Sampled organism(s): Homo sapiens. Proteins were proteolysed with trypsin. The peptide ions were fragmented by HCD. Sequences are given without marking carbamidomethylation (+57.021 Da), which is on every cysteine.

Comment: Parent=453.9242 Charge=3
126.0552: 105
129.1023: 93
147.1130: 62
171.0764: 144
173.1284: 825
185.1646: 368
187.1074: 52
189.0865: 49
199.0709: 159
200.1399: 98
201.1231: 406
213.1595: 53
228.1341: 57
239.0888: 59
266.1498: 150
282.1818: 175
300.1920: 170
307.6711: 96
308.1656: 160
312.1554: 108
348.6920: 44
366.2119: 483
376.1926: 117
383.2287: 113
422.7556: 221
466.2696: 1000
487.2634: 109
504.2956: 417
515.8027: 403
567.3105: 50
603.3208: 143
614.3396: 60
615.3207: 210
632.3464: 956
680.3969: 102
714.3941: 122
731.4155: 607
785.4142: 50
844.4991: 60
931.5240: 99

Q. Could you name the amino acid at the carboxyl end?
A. That is lysine (K).

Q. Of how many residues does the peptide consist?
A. 12 amino acid residues.

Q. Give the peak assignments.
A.
* 147.1130 = y1
* 632.3464 = y5
* 731.4155 = y6
* 366.2119 = y6^2
* 844.4991 = y7
* 422.7556 = y7^2
* 931.5240 = y8
* 466.2696 = y8^2
* 515.8027 = y9^2
* 129.1023 = y1-18
* 487.2634 = y4-17
* 614.3396 = y5-18
* 615.3207 = y5-17
* 307.6711 = y5-18^2
* 308.1656 = y5-17^2
* 714.3941 = y6-17
* 199.0709 = b2-18
* 312.1554 = b3-18
* 189.0865 = a2
* 173.1284 = SL-28 internal
* 185.1646 = LV-28 internal
* 187.1074 = VS internal
* 200.1399 = VQ-28 internal
* 201.1231 = SL internal
* 213.1595 = LV internal
* 228.1341 = VQ internal
* 282.1818 = SLV-18 internal
* 300.1920 = SLV internal

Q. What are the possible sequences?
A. ESLVSLVQNSRK, high, 99%

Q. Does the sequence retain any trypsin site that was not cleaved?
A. The chain stayed uncut after R11, which makes 1.

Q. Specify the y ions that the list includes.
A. y1, y5, y6, y7, y8 and y9.